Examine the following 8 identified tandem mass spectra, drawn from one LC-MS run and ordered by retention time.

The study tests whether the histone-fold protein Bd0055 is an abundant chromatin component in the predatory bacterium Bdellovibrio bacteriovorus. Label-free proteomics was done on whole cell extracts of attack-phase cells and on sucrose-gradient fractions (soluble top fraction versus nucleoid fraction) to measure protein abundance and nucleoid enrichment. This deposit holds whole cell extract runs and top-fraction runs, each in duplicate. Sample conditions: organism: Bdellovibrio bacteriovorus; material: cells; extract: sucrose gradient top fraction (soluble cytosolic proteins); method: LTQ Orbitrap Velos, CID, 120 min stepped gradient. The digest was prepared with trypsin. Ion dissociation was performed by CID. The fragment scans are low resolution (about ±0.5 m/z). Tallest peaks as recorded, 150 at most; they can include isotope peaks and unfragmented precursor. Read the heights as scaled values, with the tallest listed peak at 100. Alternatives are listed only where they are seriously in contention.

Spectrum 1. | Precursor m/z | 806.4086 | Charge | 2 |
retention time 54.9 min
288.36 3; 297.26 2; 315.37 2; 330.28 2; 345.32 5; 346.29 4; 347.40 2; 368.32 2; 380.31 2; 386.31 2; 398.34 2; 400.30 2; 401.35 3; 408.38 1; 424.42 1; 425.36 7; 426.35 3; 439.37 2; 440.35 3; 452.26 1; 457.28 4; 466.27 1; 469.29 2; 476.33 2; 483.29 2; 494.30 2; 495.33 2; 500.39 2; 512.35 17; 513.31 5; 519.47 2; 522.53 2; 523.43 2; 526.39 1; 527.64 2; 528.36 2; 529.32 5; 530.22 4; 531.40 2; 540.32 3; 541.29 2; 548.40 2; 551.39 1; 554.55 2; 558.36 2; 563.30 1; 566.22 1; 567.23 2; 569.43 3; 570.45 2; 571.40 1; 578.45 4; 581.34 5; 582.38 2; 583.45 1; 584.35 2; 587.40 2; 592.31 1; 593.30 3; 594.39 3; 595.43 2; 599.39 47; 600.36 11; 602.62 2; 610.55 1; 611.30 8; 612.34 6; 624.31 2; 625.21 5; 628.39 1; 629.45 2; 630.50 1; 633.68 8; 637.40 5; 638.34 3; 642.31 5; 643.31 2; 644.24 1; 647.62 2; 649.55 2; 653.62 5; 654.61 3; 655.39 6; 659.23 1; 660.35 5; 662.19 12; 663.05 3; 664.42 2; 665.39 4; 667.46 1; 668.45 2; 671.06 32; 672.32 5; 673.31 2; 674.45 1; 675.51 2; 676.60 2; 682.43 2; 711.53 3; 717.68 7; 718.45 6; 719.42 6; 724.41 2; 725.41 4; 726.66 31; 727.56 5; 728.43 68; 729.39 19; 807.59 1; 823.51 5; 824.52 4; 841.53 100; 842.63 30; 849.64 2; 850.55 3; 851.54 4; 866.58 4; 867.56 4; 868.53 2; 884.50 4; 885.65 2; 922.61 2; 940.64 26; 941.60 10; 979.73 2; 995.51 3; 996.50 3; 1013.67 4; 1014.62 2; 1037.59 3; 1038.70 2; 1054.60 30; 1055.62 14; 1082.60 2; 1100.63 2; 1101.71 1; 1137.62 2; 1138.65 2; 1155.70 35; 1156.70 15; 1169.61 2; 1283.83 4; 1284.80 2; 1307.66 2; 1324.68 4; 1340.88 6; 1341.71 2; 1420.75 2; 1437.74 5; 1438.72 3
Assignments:
841.53 → y7
728.43 → y6
599.39 → y5
1155.70 → y10
671.06 → y12++
726.66 → y13-H2O++
842.63 → y7 iso1
1054.60 → y9
940.64 → y8
729.39 → y6 iso1
512.35 → y4
1156.70 → y10 iso1
1055.62 → y9 iso1
662.19 → y12-H2O++
600.36 → y5 iso1
941.60 → y8 iso1
425.36 → y3
655.39 → b7-NH3
513.31 → y4 iso1
672.32 → b7
1437.74 → b14
823.51 → y7-H2O
866.58 → b9-H2O
1324.68 → b13
884.50 → b9
1013.67 → b10
1283.83 → y11
457.28 → b5
995.51 → b10-H2O
540.32 → b6-H2O
1037.59 → y9-NH3
288.36 → y2
1438.72 → b14 iso1
440.35 → b5-NH3
1137.62 → y10-H2O
558.36 → b6
1038.70 → y9-NH3 iso1
1100.63 → b11
673.31 → b7 iso1
885.65 → b9 iso1
1014.62 → b10 iso1
1284.80 → y11 iso1
1101.71 → b11 iso1
Best match: AAEGQTNVIESSHLR (99%)
Mass error: +0.9 ppm; Protein match: Beta-ketoacyl-[acyl-carrier-protein] synthase III (fabH, Q6MLJ5); Measured neutral mass: 1610.803 Da

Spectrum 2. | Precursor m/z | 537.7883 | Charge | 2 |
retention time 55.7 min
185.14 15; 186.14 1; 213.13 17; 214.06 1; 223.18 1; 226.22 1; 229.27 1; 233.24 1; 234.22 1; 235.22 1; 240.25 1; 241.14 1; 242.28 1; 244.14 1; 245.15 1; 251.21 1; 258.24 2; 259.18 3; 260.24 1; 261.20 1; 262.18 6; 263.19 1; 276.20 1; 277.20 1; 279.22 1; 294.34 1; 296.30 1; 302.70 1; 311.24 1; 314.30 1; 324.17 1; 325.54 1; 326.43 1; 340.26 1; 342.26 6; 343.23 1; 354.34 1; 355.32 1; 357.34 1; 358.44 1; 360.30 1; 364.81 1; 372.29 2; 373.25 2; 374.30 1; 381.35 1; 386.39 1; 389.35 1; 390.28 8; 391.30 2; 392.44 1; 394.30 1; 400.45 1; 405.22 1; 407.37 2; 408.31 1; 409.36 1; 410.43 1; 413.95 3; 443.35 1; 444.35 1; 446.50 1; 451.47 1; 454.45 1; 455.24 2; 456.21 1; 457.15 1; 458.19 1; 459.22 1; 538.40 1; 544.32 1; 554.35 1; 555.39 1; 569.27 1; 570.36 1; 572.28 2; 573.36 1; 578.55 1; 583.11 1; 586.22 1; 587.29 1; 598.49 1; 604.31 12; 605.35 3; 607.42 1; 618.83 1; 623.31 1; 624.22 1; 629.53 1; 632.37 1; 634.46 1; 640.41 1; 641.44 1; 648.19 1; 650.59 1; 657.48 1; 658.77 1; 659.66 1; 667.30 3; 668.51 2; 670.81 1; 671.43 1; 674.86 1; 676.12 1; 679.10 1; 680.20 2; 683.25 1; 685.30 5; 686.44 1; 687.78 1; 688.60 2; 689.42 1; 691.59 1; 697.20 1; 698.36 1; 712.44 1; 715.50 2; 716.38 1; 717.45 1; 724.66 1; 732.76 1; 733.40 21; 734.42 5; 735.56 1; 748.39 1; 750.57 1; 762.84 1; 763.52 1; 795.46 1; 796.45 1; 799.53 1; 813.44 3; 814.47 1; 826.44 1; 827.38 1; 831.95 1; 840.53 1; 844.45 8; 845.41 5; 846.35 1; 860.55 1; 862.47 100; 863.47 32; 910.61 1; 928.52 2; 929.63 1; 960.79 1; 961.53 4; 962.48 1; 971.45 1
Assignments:
862.47 → y7
863.47 → y7 iso1
733.40 → y6
213.13 → b2
185.14 → a2
604.31 → y5
390.28 → y3
844.45 → y7-H2O
262.18 → y2
342.26 → b3
685.30 → b6
734.42 → y6 iso1
961.53 → y8
667.30 → b6-H2O
813.44 → b7
605.35 → y5 iso1
572.28 → b5
372.29 → y3-H2O
391.30 → y3 iso1
962.48 → y8 iso1
814.47 → b7 iso1
686.44 → b6 iso1
573.36 → b5 iso1
Best match: LVEETLQDK (99%)
Mass error: +1.5 ppm; Protein match: Ferrochelatase (hemH, Q6MHT3); Measured neutral mass: 1073.562 Da

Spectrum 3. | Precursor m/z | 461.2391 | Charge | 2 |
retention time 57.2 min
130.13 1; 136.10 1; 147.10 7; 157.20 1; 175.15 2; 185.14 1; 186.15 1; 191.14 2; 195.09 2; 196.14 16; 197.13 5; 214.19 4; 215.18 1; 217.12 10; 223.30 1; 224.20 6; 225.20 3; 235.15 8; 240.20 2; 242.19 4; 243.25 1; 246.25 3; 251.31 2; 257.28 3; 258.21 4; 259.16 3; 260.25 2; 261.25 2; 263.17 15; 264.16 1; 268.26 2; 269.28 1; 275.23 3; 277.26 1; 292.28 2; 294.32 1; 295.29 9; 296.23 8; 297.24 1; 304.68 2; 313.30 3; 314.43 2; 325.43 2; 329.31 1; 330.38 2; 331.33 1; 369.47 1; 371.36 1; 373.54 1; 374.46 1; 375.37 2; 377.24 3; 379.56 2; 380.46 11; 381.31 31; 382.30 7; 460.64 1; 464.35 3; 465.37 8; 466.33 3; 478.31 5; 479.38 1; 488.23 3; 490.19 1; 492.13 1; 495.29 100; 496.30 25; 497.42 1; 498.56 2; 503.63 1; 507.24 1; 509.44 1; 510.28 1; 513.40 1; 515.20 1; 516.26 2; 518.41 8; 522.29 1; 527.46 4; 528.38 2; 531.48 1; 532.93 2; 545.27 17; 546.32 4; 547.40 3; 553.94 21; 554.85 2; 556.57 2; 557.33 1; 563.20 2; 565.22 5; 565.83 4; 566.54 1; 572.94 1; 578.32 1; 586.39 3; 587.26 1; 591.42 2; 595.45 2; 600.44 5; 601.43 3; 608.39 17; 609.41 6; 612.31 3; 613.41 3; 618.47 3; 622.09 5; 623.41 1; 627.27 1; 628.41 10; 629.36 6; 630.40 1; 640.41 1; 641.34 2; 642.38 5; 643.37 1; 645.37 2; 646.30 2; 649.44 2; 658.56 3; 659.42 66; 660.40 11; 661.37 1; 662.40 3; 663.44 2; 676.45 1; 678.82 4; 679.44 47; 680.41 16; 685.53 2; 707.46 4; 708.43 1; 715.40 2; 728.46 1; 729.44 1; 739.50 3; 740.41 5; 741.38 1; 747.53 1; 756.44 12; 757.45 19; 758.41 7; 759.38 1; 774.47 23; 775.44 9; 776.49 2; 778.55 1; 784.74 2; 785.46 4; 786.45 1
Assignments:
659.42 → y6
774.47 → y7
757.45 → b7-H2O or y7-NH3
545.27 → b5-H2O or y5
263.17 → b2
756.44 → y7-H2O
660.40 → y6 iso1
775.44 → b7
235.15 → a2
147.10 → y1
642.38 → y6-NH3
527.46 → y5-H2O
246.25 → y2
377.24 → b3
563.20 → b5
776.49 → b7 iso1
528.38 → y5-H2O iso1
643.37 → y6-NH3 iso1
Best match: FDNGELVK (98%)
Mass error: +3.6 ppm; Protein match: Uncharacterized protein (Bd2534, Q6MK76); Measured neutral mass: 920.464 Da

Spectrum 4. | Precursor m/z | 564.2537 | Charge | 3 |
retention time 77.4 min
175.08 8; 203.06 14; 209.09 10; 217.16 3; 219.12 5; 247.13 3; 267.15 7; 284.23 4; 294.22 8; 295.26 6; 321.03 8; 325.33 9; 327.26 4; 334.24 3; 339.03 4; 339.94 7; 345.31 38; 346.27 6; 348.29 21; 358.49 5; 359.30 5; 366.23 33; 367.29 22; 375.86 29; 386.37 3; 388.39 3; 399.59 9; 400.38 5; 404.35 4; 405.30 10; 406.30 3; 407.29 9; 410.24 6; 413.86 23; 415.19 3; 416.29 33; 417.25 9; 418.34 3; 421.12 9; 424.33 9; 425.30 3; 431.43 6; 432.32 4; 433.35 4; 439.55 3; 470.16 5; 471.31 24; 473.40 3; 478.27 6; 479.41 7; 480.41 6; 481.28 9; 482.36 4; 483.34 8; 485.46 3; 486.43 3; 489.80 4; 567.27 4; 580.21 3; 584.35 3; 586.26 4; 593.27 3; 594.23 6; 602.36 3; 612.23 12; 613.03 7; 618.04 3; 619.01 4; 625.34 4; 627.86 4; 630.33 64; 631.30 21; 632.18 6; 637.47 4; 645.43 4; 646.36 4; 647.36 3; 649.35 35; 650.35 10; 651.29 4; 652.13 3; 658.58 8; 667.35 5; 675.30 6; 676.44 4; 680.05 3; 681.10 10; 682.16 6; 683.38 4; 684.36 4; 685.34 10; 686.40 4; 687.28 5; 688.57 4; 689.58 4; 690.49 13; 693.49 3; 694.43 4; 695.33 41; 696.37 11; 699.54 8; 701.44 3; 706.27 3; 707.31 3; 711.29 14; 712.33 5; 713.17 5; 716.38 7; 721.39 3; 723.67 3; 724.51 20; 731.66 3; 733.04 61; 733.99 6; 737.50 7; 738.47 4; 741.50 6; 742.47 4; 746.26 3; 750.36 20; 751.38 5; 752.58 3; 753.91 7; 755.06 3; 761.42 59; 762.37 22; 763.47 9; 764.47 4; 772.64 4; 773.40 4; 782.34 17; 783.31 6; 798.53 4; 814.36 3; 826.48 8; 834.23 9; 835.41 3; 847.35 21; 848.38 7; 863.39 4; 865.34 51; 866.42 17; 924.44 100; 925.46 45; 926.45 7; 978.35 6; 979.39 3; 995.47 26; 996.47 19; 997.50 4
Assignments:
865.34 → y7
695.33 → b6
649.35 → y5
375.86 → y6++
471.31 → b8++
413.86 → b7++
348.29 → b6++
847.35 → y7-H2O
750.36 → y6
866.42 → y7 iso1
690.49 → b12-H2O++
696.37 → b6 iso1
650.35 → y5 iso1
209.09 → b2
424.33 → y7-H2O++
325.33 → y5++
294.22 → y2
751.38 → y6 iso1
567.27 → b5
Best match: AHPFNQMDTPEEFK (90%)
Mass error: -3.8 ppm; Protein match: Maleylacetoacetate isomerase (B9G79_16865, A0A1Z3NCB5); Measured neutral mass: 1689.739 Da

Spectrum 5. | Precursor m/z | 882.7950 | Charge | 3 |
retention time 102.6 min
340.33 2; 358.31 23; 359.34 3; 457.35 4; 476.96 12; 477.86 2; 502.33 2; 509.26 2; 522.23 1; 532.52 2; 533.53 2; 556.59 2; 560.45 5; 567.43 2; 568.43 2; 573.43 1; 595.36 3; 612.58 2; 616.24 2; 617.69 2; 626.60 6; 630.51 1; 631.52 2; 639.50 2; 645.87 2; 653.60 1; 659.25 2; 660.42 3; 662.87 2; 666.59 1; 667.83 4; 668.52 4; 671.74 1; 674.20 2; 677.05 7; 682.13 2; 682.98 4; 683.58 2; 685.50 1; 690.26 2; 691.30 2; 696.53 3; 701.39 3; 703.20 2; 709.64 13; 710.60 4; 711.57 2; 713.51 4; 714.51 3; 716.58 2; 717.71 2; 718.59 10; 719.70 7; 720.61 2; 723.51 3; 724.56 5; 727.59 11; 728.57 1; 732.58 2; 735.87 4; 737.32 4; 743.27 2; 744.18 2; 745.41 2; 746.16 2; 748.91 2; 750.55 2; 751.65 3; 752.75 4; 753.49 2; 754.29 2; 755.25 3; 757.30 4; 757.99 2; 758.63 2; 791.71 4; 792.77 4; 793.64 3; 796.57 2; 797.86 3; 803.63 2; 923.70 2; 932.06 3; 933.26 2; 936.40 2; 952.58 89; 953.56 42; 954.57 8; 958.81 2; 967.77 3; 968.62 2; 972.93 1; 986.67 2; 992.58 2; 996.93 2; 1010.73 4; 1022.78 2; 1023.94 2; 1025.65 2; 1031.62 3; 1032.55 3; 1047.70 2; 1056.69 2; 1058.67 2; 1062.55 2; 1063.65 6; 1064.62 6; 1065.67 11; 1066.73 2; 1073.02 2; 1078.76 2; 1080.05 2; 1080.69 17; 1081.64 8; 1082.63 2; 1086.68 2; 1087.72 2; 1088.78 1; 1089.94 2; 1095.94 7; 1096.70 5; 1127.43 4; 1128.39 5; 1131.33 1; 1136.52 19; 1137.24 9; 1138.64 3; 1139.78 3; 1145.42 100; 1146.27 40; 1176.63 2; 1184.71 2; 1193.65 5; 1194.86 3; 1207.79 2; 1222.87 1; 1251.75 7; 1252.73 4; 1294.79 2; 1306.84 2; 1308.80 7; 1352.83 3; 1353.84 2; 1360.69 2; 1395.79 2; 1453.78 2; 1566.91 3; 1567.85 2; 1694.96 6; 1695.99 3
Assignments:
1145.42 → b21++
952.58 → y10
953.56 → y10 iso1
358.31 → y4
1136.52 → b21-H2O++ or b21-NH3++
1080.69 → y11
476.96 → y10++
727.59 → b13++
718.59 → b13-H2O++
1081.64 → y11 iso1
1251.75 → b11
677.05 → b12++
1063.65 → y11-NH3
1694.96 → b15
713.51 → y7
457.35 → y5
1252.73 → b11 iso1
1566.91 → b14
967.77 → b18++
1138.64 → b10
1352.83 → b12
701.39 → b7-H2O
359.34 → y4 iso1
1031.62 → b19++
932.06 → b17++
1695.99 → b15 iso1
1294.79 → y13
1453.78 → b13
1567.85 → b14 iso1
1353.84 → b12 iso1
Best match: GEGQHPLYQQLTTLQPAAQQVPGGK (99%)
Mass error: +2.6 ppm; Protein match: Glutathione peroxidase (btuE, Q6MQX6); Measured neutral mass: 2645.363 Da

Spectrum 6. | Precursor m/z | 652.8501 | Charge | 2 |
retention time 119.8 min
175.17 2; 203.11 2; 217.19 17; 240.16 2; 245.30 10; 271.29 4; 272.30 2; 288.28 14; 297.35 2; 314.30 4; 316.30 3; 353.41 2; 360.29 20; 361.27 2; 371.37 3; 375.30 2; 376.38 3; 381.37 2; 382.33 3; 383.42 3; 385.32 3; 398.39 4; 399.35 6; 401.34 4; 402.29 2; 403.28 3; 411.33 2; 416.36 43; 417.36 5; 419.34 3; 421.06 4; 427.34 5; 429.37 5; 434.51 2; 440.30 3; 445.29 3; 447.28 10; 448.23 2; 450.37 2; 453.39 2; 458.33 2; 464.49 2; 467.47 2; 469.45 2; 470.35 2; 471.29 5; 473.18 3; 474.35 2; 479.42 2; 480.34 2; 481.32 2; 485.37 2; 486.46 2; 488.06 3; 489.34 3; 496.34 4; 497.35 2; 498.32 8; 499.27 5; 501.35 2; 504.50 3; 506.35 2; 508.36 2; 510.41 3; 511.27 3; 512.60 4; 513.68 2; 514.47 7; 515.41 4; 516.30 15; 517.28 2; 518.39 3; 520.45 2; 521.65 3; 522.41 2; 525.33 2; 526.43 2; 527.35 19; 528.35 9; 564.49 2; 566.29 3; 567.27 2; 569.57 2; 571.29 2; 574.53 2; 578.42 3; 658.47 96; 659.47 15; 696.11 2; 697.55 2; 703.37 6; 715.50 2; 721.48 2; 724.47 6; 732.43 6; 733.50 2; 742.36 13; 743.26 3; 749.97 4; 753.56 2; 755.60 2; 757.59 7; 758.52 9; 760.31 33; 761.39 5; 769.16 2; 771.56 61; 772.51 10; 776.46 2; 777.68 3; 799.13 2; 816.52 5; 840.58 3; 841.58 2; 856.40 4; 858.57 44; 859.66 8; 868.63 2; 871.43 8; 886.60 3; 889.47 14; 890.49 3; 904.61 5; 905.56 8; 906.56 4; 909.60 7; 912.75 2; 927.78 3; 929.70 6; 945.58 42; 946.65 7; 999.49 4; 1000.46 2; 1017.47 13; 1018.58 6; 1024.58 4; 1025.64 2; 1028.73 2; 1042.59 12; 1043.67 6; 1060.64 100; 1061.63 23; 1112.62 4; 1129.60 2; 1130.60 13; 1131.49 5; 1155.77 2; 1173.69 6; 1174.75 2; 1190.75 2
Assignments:
1060.64 → y9
658.47 → y5
771.56 → y6
858.57 → y7
416.36 → y3
945.58 → y8
760.31 → b7
1061.63 → y9 iso1
360.29 → b3
527.35 → y4-H2O
217.19 → a2
516.30 → b5-H2O
659.47 → y5 iso1
889.47 → b8
288.28 → y2
1130.60 → b10
742.36 → b7-H2O
1017.47 → b9
1042.59 → y9-H2O
772.51 → y6 iso1
245.30 → b2
447.28 → b4
859.66 → y7 iso1
946.65 → y8 iso1
1018.58 → b9 iso1
1173.69 → y10
399.35 → y3-NH3
761.39 → b7 iso1
1131.49 → b10 iso1
417.36 → y3 iso1
1112.62 → b10-H2O
271.29 → y2-NH3
743.26 → b7-H2O iso1
840.58 → y7-H2O
890.49 → b8 iso1
419.34 → a4
361.27 → b3 iso1
517.28 → b5-H2O iso1
1174.75 → y10 iso1
448.23 → b4 iso1
Best match: MLDSSLLEQLR (99%)
Mass error: +3.9 ppm; Protein match: Alkyl hydroperoxide reductase subunit F (B9G79_06680, A0A1Z3N739); Measured neutral mass: 1303.686 Da

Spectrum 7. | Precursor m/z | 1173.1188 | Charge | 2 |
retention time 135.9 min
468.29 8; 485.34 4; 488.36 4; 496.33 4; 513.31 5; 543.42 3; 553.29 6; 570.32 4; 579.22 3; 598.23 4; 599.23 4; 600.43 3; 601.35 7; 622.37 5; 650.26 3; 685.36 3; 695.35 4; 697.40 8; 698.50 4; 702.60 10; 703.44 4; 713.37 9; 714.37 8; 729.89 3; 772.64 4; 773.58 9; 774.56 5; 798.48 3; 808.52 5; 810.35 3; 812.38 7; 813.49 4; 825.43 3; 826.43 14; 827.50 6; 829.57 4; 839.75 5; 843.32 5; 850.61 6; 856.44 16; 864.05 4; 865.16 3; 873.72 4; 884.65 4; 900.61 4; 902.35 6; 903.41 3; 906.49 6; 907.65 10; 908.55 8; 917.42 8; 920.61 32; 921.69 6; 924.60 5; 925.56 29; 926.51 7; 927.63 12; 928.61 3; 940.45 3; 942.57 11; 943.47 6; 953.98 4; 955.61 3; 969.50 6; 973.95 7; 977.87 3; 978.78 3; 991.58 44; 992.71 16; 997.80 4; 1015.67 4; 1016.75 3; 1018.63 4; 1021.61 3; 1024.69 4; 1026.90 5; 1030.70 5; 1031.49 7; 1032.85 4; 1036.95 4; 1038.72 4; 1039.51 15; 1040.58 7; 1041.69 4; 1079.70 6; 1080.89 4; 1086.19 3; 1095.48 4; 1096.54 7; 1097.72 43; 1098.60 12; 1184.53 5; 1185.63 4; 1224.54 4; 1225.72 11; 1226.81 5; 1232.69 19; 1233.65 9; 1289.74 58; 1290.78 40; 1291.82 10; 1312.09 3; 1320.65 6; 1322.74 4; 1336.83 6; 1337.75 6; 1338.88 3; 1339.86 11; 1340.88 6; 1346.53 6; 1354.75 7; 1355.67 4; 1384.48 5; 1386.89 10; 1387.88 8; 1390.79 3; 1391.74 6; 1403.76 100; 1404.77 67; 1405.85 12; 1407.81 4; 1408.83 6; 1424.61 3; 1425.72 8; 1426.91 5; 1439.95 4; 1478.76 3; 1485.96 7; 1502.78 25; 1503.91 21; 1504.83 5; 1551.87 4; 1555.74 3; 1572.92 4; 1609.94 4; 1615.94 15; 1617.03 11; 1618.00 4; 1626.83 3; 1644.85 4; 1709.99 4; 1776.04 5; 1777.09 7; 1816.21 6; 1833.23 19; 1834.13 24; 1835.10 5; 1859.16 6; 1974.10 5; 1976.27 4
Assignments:
1403.76 → y14
1404.77 → y14 iso1
1289.74 → y13
991.58 → y9
1290.78 → y13 iso1
920.61 → y8
925.56 → b9-NH3
1502.78 → y15
1503.91 → y15 iso1
1232.69 → y12
992.71 → y9 iso1
1615.94 → y16
1039.51 → b10-NH3
826.43 → b8-NH3
942.57 → b9
1617.03 → y16 iso1
702.60 → y6 or y14++
713.37 → b7-NH3
1233.65 → y12 iso1
773.58 → y7
917.42 → y18++
1425.72 → b15
926.51 → b9-NH3 iso1
1096.54 → b11-NH3
1354.75 → b14
601.35 → y5
1040.58 → b10-NH3 iso1
1777.09 → y17 iso1
1337.75 → b14-NH3
921.69 → y8 iso1
827.50 → b8-NH3 iso1
943.47 → b9 iso1
553.29 → b6-NH3
1184.53 → b12
513.31 → b5
774.56 → y7 iso1
1426.91 → b15 iso1
1776.04 → y17
1355.67 → b14 iso1
570.32 → b6
1407.81 → b15-H2O
488.36 → y4
485.34 → a5
1572.92 → b16
1224.54 → b13-NH3
1185.63 → b12 iso1
1095.48 → b11-H2O
496.33 → b5-NH3
1338.88 → b14-NH3 iso1
1555.74 → b16-NH3
825.43 → b8-H2O
1626.83 → b17-NH3
Best match: LDGNIGC(cam)LVNGAGLAM(ox)ATLDIIK (99%)
Mass error: +4.3 ppm; Protein match: Succinate--CoA ligase [ADP-forming] subunit beta (sucC, Q6MGW1); Measured neutral mass: 2344.223 Da

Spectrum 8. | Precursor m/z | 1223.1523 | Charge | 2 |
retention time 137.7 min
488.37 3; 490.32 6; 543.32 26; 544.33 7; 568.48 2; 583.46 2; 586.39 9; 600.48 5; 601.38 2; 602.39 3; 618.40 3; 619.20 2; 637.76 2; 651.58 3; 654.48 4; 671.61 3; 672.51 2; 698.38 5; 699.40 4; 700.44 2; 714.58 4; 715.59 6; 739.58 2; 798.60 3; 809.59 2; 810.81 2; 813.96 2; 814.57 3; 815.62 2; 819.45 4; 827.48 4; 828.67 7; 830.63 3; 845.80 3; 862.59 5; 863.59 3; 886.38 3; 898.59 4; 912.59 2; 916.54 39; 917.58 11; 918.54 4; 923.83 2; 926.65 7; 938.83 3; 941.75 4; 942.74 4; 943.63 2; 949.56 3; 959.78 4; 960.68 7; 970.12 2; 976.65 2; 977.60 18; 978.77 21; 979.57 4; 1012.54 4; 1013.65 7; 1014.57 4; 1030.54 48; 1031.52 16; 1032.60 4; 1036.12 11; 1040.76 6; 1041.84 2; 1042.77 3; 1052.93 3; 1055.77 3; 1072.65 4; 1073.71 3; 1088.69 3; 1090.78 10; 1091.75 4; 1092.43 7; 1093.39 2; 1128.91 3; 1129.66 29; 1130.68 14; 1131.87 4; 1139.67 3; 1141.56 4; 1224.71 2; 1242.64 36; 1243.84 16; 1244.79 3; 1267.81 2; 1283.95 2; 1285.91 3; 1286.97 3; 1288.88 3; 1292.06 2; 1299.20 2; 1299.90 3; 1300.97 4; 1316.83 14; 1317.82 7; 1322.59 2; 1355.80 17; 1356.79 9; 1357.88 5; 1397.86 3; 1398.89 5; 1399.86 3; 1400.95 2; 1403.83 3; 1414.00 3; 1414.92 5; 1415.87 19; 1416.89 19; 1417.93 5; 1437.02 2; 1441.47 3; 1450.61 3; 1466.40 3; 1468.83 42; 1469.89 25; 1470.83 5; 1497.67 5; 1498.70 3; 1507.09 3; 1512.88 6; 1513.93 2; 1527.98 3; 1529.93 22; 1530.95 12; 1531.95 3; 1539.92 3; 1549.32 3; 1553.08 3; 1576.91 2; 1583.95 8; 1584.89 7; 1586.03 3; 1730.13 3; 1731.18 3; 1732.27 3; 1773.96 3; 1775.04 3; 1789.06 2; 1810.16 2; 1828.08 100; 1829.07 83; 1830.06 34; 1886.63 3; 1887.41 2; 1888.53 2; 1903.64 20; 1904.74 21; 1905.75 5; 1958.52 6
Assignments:
1828.08 → y16
1829.07 → y16 iso1
1030.54 → y9
1468.83 → y13
916.54 → y8
1242.64 → y11
1129.66 → y10
543.32 → y5
1469.89 → y13 iso1
1529.93 → b13
978.77 → y17++
1415.87 → b12
1416.89 → b12 iso1
977.60 → b8
1355.80 → y12
1031.52 → y9 iso1
1316.83 → b11
1130.68 → y10 iso1
1530.95 → b13 iso1
917.58 → y8 iso1
1090.78 → b9
1356.79 → y12 iso1
1583.95 → y14
544.33 → y5 iso1
1584.89 → y14 iso1
1317.82 → b11 iso1
715.59 → b6
1512.88 → b13-NH3
490.32 → b4
1398.89 → b12-NH3
698.38 → b6-NH3
862.59 → b7
600.48 → b5-H2O
819.45 → y7
1072.65 → b9-H2O
1091.75 → b9 iso1
1012.54 → y9-H2O
1775.04 → b15 iso1
618.40 → b5
1399.86 → b12-NH3 iso1
863.59 → b7 iso1
1397.86 → b12-H2O
949.56 → a8
1773.96 → b15
1513.93 → b13-NH3 iso1
Best match: DFLNKPFDLIIVNPFEPDPSK (90%)
Mass error: +11.2 ppm; Measured neutral mass: 2444.290 Da